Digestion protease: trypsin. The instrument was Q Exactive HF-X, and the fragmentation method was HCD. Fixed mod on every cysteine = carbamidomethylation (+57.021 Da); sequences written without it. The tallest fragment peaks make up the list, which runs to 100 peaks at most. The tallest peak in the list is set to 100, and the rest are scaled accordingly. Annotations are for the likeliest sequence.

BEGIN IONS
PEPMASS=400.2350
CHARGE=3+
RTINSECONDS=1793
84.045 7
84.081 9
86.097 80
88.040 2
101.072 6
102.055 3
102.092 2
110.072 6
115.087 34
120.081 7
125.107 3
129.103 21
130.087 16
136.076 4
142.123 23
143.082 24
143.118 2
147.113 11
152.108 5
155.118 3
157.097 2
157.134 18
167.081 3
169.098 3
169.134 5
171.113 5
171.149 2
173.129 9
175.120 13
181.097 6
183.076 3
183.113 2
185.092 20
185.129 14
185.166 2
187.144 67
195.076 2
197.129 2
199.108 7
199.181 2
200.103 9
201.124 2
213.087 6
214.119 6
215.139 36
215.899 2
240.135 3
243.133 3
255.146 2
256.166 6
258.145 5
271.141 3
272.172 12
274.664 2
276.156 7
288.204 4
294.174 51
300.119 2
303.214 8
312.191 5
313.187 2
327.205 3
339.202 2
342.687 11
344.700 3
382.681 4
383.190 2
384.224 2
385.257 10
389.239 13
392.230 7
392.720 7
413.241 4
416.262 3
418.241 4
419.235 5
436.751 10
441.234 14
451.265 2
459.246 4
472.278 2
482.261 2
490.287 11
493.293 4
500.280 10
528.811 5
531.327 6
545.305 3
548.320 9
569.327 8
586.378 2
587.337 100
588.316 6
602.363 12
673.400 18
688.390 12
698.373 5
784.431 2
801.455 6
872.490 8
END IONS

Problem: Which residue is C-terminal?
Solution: Lysine, i.e. K.

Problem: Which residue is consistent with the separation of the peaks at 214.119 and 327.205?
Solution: Spacing 113.086 -> leucine or isoleucine (L/I), residue mass 113.084.

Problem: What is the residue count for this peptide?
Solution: 12 amino acid residues.

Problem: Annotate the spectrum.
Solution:
147.113  y1 +K
303.214  y2 +R
418.241  y3 +D
531.327  y4 +I
602.363  y5 +A
673.400  y6 +A
801.455  y7 +Q
872.490  y8 +A
436.751  y8++
493.293  y9++ +L
528.811  y10++ +A
143.082  b2 +AA
214.119  b3 +A
327.205  b4 +L
129.103  y1-H2O
130.087  y1-NH3
784.431  y7-NH3
392.230  y7-H2O++
392.720  y7-NH3++
115.087  a2
256.166  internal-AAL
271.141  internal-AQA
313.187  internal-LAQ
384.224  internal-ALAQ
84.045  Imm-Q-NH3
84.081  Imm-K-NH3
86.097  Imm-L/I
88.040  Imm-D
101.072  Imm-Q

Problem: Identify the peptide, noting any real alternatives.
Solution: AAALAQAAIDRK
Match probability: 99%
Competing matches: none

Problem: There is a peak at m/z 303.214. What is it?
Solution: m/z 303.214 is assigned as y2, that is, the last 2 residues (RK), charge 1+.

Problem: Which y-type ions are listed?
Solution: y1, y2, y3, y4, y5, y6, y7, y8, y9 and y10.

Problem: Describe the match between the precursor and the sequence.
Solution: Theoretical m/z 400.2349; mass error +0.2 ppm.